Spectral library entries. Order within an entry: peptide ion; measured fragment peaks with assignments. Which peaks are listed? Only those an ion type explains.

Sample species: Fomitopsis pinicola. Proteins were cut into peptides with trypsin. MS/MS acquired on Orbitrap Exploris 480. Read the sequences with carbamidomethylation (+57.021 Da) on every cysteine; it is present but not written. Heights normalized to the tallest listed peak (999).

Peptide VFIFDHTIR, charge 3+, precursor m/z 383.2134
- 120.081 | 999 [Imm-F]
- 175.119 | 107 [y1]
- 219.150 | 188 [a2]
- 263.661 | 128 [y4^2]
- 321.176 | 108 [y5^2]
- 394.706 | 212 [y6^2]
- 526.311 | 316 [y4]
- 641.337 | 284 [y5]
- 788.404 | 512 [y6]
Posterior probability: 99%